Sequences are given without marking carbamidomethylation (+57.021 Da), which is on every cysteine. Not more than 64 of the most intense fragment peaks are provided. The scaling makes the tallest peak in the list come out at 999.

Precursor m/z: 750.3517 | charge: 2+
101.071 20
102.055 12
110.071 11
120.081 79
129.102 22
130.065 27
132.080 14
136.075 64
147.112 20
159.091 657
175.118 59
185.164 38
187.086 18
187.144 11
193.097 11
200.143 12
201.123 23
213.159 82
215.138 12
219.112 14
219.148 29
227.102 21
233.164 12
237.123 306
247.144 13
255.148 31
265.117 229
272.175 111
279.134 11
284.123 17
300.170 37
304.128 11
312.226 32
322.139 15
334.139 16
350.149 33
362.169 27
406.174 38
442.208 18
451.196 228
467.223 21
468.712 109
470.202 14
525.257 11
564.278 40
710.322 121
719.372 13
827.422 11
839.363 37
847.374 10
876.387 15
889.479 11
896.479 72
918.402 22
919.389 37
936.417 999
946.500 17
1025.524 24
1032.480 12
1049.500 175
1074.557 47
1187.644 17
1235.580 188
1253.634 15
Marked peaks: imm. E (102.055), imm. Y (136.075), imm. W (159.091), y1 (175.118), internal PE (227.102), a2 (237.123), b2 (265.117), internal WL-CO (272.175), internal PEG (284.123), internal WL (300.170), internal YW (350.149), b3 (451.196), y3 (467.223), y7++ (468.712), internal PEGW (470.202), y8++ (525.257), b4 (564.278), y5 (710.322), y6 (839.363), y7-H2O (918.402), y7-NH3 (919.389), y7 (936.417), y8-NH3 (1032.480), y8 (1049.500), y9 (1235.580)
Assignment: TYWLPEGWYER [firm, 99%]
PTMs: none; Formula: C73H94N16O19; Theoretical neutral mass: 1498.6881 Da; Share of listed intensity explained: 79%; Cleavages seen: 7 of 10; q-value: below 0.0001; Order not shown by the fragments: T1-Y2, G7-W8, Y9-E10

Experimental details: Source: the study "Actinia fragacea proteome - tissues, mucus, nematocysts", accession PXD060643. Species sampled: Actinia fragacea. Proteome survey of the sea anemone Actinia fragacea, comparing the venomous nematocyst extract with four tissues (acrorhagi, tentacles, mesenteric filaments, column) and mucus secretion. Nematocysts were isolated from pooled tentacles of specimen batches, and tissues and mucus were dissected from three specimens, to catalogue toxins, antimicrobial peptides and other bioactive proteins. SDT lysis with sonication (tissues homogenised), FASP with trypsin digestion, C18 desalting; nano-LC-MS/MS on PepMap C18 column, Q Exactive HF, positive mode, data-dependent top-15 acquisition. Recorded for this sample: material: nematocysts; extract: SDT buffer protein extract, trypsin digest. The protease here was trypsin. The experiment used Q Exactive HF as its mass spectrometer.